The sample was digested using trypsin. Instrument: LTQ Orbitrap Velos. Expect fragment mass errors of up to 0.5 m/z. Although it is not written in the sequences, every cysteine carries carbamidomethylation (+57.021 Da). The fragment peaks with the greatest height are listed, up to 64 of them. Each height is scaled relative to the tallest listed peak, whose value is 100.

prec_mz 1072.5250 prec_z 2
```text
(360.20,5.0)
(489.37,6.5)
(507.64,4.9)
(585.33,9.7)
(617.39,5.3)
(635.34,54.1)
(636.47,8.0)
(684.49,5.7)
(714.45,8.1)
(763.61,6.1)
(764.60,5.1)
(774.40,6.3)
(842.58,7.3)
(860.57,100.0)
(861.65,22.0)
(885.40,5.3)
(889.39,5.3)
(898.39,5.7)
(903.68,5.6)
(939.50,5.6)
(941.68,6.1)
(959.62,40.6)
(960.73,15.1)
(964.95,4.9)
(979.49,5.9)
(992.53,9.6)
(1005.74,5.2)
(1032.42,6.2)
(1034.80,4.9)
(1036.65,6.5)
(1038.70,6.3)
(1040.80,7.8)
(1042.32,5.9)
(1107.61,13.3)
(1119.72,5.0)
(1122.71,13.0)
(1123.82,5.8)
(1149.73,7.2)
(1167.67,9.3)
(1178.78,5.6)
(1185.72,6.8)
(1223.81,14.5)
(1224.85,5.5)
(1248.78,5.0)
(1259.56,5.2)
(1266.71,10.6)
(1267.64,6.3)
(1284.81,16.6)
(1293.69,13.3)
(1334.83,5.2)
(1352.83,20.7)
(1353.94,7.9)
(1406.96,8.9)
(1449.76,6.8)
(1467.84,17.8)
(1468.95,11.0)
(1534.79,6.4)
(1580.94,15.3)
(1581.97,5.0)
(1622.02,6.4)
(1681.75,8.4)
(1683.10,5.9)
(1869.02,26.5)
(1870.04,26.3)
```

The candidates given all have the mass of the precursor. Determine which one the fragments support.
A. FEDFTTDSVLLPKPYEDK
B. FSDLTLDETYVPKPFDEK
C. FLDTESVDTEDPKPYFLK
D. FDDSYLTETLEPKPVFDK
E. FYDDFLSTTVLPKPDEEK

Candidate B.

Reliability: very strong
What each peak is:
m/z 617.39: y(5)-H2O
m/z 635.34: y(5)
m/z 636.47: y(5) 13C
m/z 763.61: y(6)
m/z 774.40: b(7)-H2O
m/z 842.58: y(7)-H2O
m/z 860.57: y(7)
m/z 861.65: y(7) 13C
m/z 941.68: y(8)-H2O
m/z 959.62: y(8)
m/z 960.73: y(8) 13C
m/z 1122.71: y(9)
m/z 1123.82: y(9) 13C
m/z 1167.67: b(10)-H2O
m/z 1185.72: b(10)
m/z 1223.81: y(10)
m/z 1224.85: y(10) 13C
m/z 1266.71: b(11)-H2O
m/z 1267.64: b(11)-H2O 13C
m/z 1284.81: b(11)
m/z 1334.83: y(11)-H2O
m/z 1352.83: y(11)
m/z 1353.94: y(11) 13C
m/z 1449.76: y(12)-H2O
m/z 1467.84: y(12)
m/z 1468.95: y(12) 13C
m/z 1580.94: y(13)
m/z 1581.97: y(13) 13C
m/z 1681.75: y(14)
m/z 1869.02: b(16)
m/z 1870.04: b(16) 13C